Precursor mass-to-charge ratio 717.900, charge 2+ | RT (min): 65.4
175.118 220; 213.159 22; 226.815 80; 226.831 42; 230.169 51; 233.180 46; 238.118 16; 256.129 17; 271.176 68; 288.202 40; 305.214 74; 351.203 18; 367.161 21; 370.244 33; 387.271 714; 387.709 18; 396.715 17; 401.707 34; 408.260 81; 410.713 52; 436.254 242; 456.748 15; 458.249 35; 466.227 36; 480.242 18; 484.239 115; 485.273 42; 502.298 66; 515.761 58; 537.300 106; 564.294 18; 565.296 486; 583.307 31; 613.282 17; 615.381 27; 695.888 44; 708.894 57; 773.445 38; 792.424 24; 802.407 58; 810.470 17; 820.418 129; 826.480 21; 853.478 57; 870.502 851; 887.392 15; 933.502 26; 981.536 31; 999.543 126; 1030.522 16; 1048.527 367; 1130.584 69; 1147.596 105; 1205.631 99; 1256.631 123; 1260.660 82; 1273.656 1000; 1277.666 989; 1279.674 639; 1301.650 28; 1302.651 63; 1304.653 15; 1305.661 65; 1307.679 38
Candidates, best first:
#1 [TMTpro]-MEPGTIDVIR, very strong
Modified residues: a TMTpro tag on the N-terminus; Molecular formula: C56[13C]7H108N14[15N]2O19S; Share of listed intensity explained: 52%; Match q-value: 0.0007; Protein match: Endonuclease/exonuclease/phosphatase domain-containing protein (Bd2360, Q6MKM8); Protein positions: 322-331; Species: Bdellovibrio bacteriovorus
Peak labels: y1+ 175.118, internal VI 213.159, internal PGT-H2O 238.118, internal PGT 256.129, y2-NH3+ 271.176, y2+ 288.202, intact tag 305.214, y3-NH3+ 370.244, y3+ 387.271, a1+ 408.260, b1+ 436.254, internal PGTID 484.239, y4-NH3+ 485.273, y4+ 502.298, a2+ 537.300, b2+ 565.296, internal PGTIDV 583.307, y5+ 615.381, p-H2O++ 708.894, y7+ 773.445, a5+ 792.424, b5-H2O+ 802.407, b5+ 820.418, y8-NH3+ 853.478, y8+ 870.502, b6+ 933.502, y9-H2O+ 981.536, y9+ 999.543, b7-H2O+ 1030.522, b7+ 1048.527, b8+ 1147.596

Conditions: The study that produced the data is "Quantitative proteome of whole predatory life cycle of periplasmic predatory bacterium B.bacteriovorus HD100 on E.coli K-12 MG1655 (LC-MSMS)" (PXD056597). Species of origin: Bdellovibrio bacteriovorus HD100. The sample: strain: HD100 and K-12 MG1655; material: cell pellet; genotype: wild type; medium: Ca/HEPES buffer. Proteins were cut into peptides with trypsin. Acquisition instrument: Orbitrap Fusion Lumos.